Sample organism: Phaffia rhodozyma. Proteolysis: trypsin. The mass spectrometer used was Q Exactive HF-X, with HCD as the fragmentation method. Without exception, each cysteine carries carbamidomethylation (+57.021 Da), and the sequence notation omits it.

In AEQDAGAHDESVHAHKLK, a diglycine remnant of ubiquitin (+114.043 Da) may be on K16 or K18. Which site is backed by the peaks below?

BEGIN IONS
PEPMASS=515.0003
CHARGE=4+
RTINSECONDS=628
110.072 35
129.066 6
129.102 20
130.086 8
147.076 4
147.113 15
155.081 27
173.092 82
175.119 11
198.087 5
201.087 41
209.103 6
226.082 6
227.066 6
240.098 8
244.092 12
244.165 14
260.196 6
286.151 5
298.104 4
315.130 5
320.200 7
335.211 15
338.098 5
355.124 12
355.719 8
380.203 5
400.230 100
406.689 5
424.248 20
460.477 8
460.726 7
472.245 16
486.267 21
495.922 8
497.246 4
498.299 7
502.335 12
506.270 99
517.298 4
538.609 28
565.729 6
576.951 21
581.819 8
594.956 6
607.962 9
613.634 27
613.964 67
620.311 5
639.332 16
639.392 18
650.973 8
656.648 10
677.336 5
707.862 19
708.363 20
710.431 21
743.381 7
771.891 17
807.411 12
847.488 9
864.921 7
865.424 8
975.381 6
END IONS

The site is K16: AEQDAGAHDESVHAHK(gg)LK. There is a fit between y1 at 147.113 and y2 at 260.196 and K16, and none between y1 at 147.113 and y2 at 260.196 and K18.

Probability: 0.99
Fragment ions: y1 = 147.113, y2 = 260.196, y3 = 502.335, y4 = 639.392, y4++ = 320.200, y5 = 710.431, y5++ = 355.719, y6 = 847.488, y6++ = 424.248, y8++ = 517.298, y9++ = 581.819, y10++ = 639.332, y11++ = 707.862, y11+++ = 472.245, y12++ = 743.381, y12+++ = 495.922, y13++ = 771.891, y14++ = 807.411, y14+++ = 538.609, y15++ = 864.921, y15+++ = 576.951, b2 = 201.087, y1-H2O = 129.102, y1-NH3 = 130.086, a2 = 173.092, int(AG) = 129.066, int(AH) = 209.103, int(QD) = 244.092, int(QDA) = 315.130, int(HK(gg)) = 380.203, immonium H = 110.072, y11++ M+1 = 708.363, y15++ M+1 = 865.424